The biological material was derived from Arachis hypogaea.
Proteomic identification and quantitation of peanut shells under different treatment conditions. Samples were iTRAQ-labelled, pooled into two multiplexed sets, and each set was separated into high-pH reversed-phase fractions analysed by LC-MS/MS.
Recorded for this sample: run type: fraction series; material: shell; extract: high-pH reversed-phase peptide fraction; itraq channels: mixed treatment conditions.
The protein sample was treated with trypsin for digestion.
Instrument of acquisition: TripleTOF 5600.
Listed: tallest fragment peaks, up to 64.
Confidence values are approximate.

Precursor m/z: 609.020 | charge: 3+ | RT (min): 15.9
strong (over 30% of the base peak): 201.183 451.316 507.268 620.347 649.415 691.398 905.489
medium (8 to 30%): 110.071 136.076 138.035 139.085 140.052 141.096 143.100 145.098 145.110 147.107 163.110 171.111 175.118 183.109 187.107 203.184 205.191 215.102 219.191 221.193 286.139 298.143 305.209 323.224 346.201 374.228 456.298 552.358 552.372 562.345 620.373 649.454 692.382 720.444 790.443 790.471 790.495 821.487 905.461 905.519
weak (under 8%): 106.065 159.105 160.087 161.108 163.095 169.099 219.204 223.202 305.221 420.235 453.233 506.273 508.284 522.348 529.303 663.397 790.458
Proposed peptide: [iTRAQ8plex]-SDIAVDVTAPTK[iTRAQ8plex]
Confidence: 0.99
Not ruled out: n/a
Modified residues: an iTRAQ 8-plex tag on the N-terminus and an iTRAQ 8-plex tag on K12; Molecular formula: C66[13C]14H137N19[15N]2O26; Calculated monoisotopic mass: 1824.0454 Da; From protein: MICOS complex subunit MIC60 (Ahy_B03g063449, A0A444ZX73); Residues: 166-177
Peaks accounted for:
b2 507.268
b4 691.398
y3 649.415
y1 451.316
b3 620.347
b6 905.489
cleaved tag 305.209
y2 552.372
AVD internal 286.139
y4 720.444
y5 821.487
a4 663.397
b5 790.458